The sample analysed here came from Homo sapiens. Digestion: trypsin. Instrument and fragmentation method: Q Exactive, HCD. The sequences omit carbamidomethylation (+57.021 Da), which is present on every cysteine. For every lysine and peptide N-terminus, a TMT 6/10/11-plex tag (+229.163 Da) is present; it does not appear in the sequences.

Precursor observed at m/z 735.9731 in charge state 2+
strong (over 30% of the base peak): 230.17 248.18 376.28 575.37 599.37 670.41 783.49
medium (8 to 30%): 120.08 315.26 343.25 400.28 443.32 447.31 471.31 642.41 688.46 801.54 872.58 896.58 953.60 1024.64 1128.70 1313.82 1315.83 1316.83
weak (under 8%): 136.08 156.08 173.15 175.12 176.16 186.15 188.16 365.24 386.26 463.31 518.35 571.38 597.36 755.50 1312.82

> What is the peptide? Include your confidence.
LGAQALLGAAK
Confidence: 0.99

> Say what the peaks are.
230.17 is tag ion, 315.26 is a1, 343.25 is b1, 376.28 is y1, 400.28 is b2, 443.32 is a3, 447.31 is y2, 471.31 is b3, 518.35 is y3, 571.38 is a4, 575.37 is y4, 599.37 is b4, 642.41 is a5, 670.41 is b5, 688.46 is y5, 755.50 is a6, 783.49 is b6, 801.54 is y6, 872.58 is y7, 896.58 is b7, 953.60 is b8, 1024.64 is b9, 1128.70 is y10